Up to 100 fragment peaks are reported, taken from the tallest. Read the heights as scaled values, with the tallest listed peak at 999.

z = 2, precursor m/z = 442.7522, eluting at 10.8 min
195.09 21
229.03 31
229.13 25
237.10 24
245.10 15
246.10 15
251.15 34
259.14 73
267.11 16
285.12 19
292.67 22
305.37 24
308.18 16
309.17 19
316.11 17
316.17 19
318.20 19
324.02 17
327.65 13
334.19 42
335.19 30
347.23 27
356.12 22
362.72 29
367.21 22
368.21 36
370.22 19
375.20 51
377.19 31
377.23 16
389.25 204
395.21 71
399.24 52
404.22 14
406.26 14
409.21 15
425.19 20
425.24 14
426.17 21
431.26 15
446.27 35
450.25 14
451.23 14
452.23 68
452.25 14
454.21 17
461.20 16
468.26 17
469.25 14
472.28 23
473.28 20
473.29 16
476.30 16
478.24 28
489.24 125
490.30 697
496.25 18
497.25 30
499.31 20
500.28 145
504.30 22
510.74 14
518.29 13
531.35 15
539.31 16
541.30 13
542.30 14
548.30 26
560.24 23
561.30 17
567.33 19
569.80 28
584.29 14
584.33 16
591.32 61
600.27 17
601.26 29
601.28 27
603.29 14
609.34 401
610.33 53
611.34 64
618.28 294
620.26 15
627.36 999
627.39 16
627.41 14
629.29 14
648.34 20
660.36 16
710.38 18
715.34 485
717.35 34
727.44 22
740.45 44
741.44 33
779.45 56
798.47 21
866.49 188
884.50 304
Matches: {"SGIHTITR": "99%"}
Mods: none; Elemental formula: C37H65N13O12; Theoretical neutral mass: 883.4876 Da; Share of listed intensity explained: 53%; Bond coverage: 7 of 7; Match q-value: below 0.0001; Protein: Beta-ketoacyl synthase (BruAb1_0865, Q57DQ3); Measured neutral mass: 883.490 Da; Order not shown by the fragments: none
Peak assignments:
* 627.36 = y5
* 490.30 = y4
* 609.34 = b6
* 884.50 = prec
* 389.25 = y3
* 259.14 = y2-NH3
* 395.21 = b4
* 591.32 = b6-H2O
* 779.45 = y7-H2O
* 610.33 = y5-NH3
* 399.24 = y7++
* 740.45 = y6
* 377.19 = b4-H2O
* 478.24 = b5-H2O
* 472.28 = y4-H2O
* 367.21 = a4
* 473.28 = y4-NH3
* 496.25 = b5
* 710.38 = b7
* 468.26 = a5
* 308.18 = internal-GIH
Another precursor seems to contribute: GIPENEAR (2+, m/z 443.23): y3 375.20, y4 489.24, y5 618.28, y6 715.34

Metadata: Source species: Brucella abortus. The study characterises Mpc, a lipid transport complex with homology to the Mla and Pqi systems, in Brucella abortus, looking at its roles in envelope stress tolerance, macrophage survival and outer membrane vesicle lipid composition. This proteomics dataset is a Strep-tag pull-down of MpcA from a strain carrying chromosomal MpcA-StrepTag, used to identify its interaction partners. Sample conditions: material: cell lysate; extract: Strep-tag affinity pull-down of MpcA (MagStrep XT beads). The peptides result from digestion with trypsin. Note that the instrument was timsTOF Pro.